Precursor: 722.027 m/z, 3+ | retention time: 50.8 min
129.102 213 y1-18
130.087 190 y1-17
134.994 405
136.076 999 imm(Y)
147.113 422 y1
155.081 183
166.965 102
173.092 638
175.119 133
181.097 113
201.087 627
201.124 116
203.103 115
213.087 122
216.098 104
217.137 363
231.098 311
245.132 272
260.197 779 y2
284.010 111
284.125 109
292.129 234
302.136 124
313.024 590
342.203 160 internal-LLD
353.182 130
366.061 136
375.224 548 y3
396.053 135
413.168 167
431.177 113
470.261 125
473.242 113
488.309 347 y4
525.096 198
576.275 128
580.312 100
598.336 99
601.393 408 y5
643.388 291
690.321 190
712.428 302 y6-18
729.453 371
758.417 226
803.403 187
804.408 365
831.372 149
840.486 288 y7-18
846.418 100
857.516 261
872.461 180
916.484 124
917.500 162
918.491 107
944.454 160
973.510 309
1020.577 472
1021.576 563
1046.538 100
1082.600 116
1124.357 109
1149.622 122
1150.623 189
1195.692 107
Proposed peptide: [Carbamyl]-ARMQQQLDEYQELLDIK (90%)
Calculated mass: 2163.0630 Da
Matched intensity: 29%
Backbone bonds with an ion: 5 of 16
Observed mass: 2163.059 Da

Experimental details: The biological material was derived from Homo sapiens. Digestion was done with trypsin. Peptides were fragmented with HCD.